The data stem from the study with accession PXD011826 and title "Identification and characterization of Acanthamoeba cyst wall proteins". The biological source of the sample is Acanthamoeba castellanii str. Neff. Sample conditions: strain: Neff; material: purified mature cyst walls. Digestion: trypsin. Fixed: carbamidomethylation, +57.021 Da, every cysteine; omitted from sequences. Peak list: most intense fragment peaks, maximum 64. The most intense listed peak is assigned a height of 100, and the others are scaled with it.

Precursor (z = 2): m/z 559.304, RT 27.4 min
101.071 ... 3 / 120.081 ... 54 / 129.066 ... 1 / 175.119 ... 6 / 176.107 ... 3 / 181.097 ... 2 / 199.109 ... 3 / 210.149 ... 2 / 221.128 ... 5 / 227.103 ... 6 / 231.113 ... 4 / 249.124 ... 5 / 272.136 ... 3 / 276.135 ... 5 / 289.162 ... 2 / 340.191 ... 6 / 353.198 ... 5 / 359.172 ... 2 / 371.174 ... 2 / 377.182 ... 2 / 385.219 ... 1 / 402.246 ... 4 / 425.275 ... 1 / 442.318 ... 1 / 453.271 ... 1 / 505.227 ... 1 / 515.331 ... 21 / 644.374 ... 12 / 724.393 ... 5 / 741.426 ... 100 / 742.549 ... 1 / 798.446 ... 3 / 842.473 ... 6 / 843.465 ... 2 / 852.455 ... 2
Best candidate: GAFTPELLNR - 99%
Mods: none
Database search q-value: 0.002
Protein match: ATPase with chaperone activity, putative (ACA1_369850, L8GZ67)
Peaks accounted for: 101.071 a2, 120.081 immonium F, 129.066 b2, 175.119 y1, 181.097 internal TP-H2O, 199.109 internal TP, 221.128 internal FT-CO, 227.103 internal PE, 231.113 internal FT-H2O, 249.124 internal FT, 272.136 y2-NH3, 276.135 b3, 289.162 y2, 359.172 b4-H2O, 377.182 b4, 385.219 y3-NH3, 402.246 y3, 453.271 internal PELL, 515.331 y4, 644.374 y5, 724.393 y6-NH3, 741.426 y6, 842.473 y7